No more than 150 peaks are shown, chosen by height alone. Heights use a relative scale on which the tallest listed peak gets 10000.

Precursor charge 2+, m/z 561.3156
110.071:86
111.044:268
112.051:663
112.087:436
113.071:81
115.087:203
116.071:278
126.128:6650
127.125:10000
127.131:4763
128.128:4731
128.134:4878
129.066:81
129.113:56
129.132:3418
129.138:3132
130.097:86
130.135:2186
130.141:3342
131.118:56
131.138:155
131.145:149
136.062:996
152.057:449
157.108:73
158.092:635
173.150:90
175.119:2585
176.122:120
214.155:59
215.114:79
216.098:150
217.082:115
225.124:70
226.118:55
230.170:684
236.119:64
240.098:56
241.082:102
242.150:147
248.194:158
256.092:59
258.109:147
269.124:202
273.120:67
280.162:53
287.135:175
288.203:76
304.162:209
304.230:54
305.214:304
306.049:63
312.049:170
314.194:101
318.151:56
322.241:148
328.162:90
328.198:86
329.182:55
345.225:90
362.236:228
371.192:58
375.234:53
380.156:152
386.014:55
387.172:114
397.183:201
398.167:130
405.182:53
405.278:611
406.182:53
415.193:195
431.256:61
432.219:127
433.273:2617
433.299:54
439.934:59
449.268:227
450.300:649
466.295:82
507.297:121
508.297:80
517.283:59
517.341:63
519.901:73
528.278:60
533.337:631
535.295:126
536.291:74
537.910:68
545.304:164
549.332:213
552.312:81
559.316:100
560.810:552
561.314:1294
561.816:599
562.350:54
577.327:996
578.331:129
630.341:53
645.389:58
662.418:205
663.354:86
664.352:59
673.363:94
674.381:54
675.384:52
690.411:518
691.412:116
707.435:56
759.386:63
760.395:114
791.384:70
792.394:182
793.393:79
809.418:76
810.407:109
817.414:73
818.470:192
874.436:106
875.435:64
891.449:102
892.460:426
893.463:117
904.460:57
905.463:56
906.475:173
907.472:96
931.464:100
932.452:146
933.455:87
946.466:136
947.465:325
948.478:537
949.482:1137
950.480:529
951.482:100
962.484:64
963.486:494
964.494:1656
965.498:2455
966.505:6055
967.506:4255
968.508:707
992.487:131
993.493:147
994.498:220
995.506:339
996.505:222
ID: [+304.2071]-GSQLQER (almost certain, 99%)
Molecular formula: C40[13C]7H81N13[15N]2O16
Bond coverage: 6 of 6
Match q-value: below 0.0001
Protein: Microtubule-actin cross-linking factor 1, isoforms 1/2/3/4/5 (MACF1, Q9UPN3)
Location: 1249-1255
Species: Homo sapiens
Residues the ladder does not order: none
Peak assignments: 127.125 -> reporter; 126.128 -> reporter; 128.134 -> reporter; 127.131 -> reporter; 128.128 -> reporter; 129.132 -> reporter; 130.141 -> reporter; 129.138 -> reporter; 175.119 -> y1; 130.135 -> reporter; 561.314 -> p++; 577.327 -> b3; 158.092 -> y1-NH3; 561.816 -> p++ isotope; 690.411 -> b4; 112.087 -> imm. R-NH3; 305.214 -> whole tag; 362.236 -> b1; 449.268 -> b2; 549.332 -> a3; 304.162 -> y2; 662.418 -> a4; 415.193 -> y3-NH3; 818.470 -> b5; 287.135 -> y2-NH3; 545.304 -> y4; 131.138 -> reporter; 131.145 -> reporter; 578.331 -> b3 isotope; 432.219 -> y3; 176.122 -> y1 isotope; 691.412 -> b4 isotope; 760.395 -> y6; 559.316 -> b3-H2O; 673.363 -> y5; 552.312 -> p-H2O++; 157.108 -> y1-H2O; 431.256 -> b2-H2O; 528.278 -> y4-NH3; 129.113 -> imm. R

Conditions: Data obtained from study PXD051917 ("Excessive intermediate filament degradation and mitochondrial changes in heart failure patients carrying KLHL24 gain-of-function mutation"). The origin of the sample is Homo sapiens. For digestion, trypsin was used. The spectra come from Orbitrap Exploris 480, and fragmentation was by HCD.